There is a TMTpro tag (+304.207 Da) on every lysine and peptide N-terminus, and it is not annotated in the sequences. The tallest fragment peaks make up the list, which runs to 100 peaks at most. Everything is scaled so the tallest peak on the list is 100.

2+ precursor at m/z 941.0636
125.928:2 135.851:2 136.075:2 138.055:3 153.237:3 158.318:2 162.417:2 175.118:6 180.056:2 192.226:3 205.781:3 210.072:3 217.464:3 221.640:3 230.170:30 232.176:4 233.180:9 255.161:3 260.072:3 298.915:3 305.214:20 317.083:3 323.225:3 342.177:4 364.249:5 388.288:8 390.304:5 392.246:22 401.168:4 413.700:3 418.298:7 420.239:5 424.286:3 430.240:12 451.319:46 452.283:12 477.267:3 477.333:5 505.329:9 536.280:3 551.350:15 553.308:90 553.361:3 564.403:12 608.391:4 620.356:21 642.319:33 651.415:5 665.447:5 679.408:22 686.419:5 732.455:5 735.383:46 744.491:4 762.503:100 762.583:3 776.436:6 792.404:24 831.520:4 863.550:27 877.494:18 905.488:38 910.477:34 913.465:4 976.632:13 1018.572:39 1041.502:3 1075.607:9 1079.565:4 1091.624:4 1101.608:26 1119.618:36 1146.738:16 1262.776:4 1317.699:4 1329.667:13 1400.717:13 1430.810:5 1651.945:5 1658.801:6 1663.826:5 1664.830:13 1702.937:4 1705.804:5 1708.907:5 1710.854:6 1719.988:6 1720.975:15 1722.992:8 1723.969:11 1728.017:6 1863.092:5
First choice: SLDDLGIIAEVK, probability 70%
What each peak is: 451.319 is y1+, 863.550 is y5+, 976.632 is y6+, 1146.738 is y8+, 392.246 is b1+, 505.329 is b2+, 620.356 is b3+, 735.383 is b4+, 905.488 is b6+, 1018.572 is b7+, 1430.810 is b11+, 732.455 is y4-H2O+, 364.249 is a1+, 477.333 is a2+, 877.494 is a6+, 401.168 is internal-DDLG, 305.214 is cleaved tag

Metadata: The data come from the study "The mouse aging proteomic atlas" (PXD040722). In terms of species, the sample is from Mus musculus. Conditions of this sample: strain: C57BL/6J; genotype: wild type; mixed in run: ages 6, 15, 24 and 30 months. Digestion of the proteins employed trypsin. The data come from Orbitrap Fusion Lumos.